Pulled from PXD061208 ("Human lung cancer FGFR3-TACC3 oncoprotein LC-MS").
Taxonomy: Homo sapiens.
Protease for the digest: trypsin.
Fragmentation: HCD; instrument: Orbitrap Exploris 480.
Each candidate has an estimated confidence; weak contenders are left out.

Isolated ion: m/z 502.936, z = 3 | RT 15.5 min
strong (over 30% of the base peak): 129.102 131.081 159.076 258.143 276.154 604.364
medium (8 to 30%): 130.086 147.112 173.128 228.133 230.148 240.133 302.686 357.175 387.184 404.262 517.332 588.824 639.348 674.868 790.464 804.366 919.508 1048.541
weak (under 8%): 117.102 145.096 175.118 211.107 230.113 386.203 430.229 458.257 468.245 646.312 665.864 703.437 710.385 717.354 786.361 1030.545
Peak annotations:
  129.102 y1-H2O
  130.086 y1-NH3
  131.081 a2
  147.112 y1
  159.076 b2
  230.113 b3
  230.148 internal TK
  258.143 y2-H2O
  276.154 y2
  302.686 y5++
  387.184 internal KEE
  430.229 internal ATKE
  458.257 internal SLKE
  517.332 y4
  588.824 y10++
  604.364 y5
  639.348 y11++
  665.864 y12-H2O++
  674.868 y12++
  703.437 y6
  710.385 y13++
  786.361 b8-H2O
  790.464 y7
  804.366 b8
  919.508 y8
  1030.545 y9-H2O
  1048.541 y9
Sequences that fit:
  SAATKEESVSLKEK (very strong)
PTMs: none
Chemical formula: C63H111N17O25
Calculated monoisotopic mass: 1505.7937 Da
Intensity explained: 83%
Bonds covered: 12 of 13
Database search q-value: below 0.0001
From protein: Cyclin-dependent kinase 13 (CDK13, Q14004)
Position in protein: 570-583
Protein's organism: Homo sapiens